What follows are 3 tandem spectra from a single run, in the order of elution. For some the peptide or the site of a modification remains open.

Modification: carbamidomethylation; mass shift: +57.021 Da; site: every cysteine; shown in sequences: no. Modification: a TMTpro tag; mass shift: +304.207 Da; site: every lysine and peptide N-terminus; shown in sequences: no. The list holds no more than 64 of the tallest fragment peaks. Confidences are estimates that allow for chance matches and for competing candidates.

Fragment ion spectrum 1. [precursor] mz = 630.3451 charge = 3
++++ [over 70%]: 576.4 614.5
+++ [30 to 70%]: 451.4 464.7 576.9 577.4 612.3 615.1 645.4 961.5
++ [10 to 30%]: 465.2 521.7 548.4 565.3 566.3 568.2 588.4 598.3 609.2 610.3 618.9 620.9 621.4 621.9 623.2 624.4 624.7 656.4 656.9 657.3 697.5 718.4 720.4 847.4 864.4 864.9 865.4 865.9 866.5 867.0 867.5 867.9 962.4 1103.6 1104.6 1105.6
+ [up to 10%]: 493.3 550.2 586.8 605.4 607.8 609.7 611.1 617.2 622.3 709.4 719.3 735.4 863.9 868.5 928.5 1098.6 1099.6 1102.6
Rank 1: TSPQENPWGHK - 99%
Modifications: only the fixed ones; Share of listed intensity explained: 17%; Order taken from the database: T1-S2, P3-Q4, P7-W8
Ions assigned:
y1: 451.4
y5^2: 464.7
b2: 493.3
y2: 588.4
y3: 645.4
b4: 718.4
b4 iso1: 719.3
b5: 847.4
y5: 928.5
b6: 961.5
b6 iso1: 962.4

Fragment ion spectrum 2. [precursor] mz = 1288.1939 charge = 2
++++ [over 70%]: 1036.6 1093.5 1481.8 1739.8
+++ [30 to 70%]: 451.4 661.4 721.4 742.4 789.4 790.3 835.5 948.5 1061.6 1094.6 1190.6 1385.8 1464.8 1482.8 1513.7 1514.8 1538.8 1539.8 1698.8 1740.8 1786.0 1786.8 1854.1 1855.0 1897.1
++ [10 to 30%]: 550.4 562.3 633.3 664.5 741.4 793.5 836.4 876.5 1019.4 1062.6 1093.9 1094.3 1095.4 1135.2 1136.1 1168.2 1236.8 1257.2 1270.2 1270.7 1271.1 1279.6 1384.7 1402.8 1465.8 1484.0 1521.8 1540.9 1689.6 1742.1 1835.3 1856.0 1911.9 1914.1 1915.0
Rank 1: EQVQSCGPPPELLNGNVK with an M+1 precursor - 95%
Modifications: only the fixed ones; Share of listed intensity explained: 71%; Order taken from the database: E1-Q2, P9-E11
Ions assigned:
y1: 451.4
y2: 550.4
b2: 562.3
a3: 633.3
b3: 661.4
y3: 664.5
y4: 721.4
y11^2: 741.4
b4: 789.4
y5: 835.5
y5 iso1: 836.4
b5: 876.5
y6: 948.5
b6-17: 1019.4
b6: 1036.6
y7: 1061.6
y7 iso1: 1062.6
b7: 1093.5
b8: 1190.6
b9-17 or y9-17: 1270.7
y10 or b10: 1384.7
y11: 1481.8
y11 iso1: 1482.8
b11: 1513.7
b11 iso1: 1514.8
y12-17: 1521.8
y12: 1538.8
y12 iso1: 1539.8
y13: 1698.8
b13: 1739.8
b13 iso1: 1740.8
y14: 1786.0
y14 iso1: 1786.8
b14: 1854.1
b14 iso1: 1855.0
y15: 1914.1

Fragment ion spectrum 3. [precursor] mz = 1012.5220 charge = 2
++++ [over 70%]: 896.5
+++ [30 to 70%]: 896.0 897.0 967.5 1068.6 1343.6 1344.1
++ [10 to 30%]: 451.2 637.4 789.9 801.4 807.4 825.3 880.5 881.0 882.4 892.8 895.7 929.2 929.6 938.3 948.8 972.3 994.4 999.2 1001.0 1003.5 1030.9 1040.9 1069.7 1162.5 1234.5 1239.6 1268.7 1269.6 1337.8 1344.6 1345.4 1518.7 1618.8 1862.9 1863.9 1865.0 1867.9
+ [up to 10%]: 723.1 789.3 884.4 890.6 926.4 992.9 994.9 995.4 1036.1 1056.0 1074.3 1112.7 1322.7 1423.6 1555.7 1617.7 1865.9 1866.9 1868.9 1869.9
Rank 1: TVFTEEQVVNFYSR with an M+1 precursor - 30%; or TVFTEEQ[+0.9840]VVNFYSR - 5%; or something else - 65%
Ions assigned for the leading candidate:
b5: 882.4
y7: 884.4
y8-18 or b6-17: 994.4
b9: 1337.8
y12: 1518.7
y13: 1617.7

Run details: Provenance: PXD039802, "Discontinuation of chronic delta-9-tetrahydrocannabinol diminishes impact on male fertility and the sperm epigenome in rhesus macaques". The analysed material came from Macaca mulatta. Adult male rhesus macaques consumed daily THC edibles with stepwise dose increases, then stopped THC; each animal served as its own control. Seminal fluid was sampled before THC, at moderate and heavy THC doses, and after discontinuation, and compared by TMT quantitative proteomics. Experimental condition: run type: fraction series; material: seminal fluid; mixed conditions: pre-THC, moderate THC, heavy THC and post-discontinuation samples plus pooled reference. Proteolysis was carried out with trypsin. Spectra were acquired on Orbitrap Fusion. The fragment scans are low resolution (about ±0.5 m/z).